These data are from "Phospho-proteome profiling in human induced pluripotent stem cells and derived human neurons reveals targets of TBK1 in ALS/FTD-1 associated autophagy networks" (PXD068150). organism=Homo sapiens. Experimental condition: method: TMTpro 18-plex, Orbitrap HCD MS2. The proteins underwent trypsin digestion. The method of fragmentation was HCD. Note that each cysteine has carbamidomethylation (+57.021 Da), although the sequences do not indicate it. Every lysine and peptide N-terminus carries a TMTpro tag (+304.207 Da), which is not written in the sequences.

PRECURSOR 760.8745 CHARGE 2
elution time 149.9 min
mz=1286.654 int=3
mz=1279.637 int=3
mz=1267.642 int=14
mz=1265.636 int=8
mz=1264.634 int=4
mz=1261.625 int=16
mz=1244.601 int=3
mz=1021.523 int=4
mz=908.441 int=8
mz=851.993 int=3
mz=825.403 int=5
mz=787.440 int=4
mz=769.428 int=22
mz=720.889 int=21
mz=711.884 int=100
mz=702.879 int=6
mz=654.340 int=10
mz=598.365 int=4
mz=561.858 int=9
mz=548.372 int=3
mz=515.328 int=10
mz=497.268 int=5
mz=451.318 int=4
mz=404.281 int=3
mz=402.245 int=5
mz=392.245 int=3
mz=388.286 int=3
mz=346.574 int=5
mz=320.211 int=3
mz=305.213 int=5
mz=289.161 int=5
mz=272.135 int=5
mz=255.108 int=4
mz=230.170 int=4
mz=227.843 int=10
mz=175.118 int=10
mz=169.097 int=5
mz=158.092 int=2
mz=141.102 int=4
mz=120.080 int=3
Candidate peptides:
1) SFDGNT(ph)LLNR (99%)
Formula: C56[13C]7H103N16[15N]2O23P | Monoisotopic mass: 1519.7357 Da | Precursor error: -0.8 ppm | From protein: Tyrosine-protein phosphatase non-receptor type 12 (PTPN12, Q05209) | Species: Homo sapiens | Observed mass: 1519.734 Da
Annotation:
175.118 → y1
289.161 → y2
402.245 → y3
515.328 → y4
392.245 → b1
654.340 → b3
825.403 → b5
158.092 → y1-NH3
272.135 → y2-NH3
598.365 → y5-H3PO4
769.428 → y7-H3PO4
908.441 → b6-H3PO4
1021.523 → b7-H3PO4
711.884 → prec-H3PO4++
120.080 → imm. F
305.213 → tag ion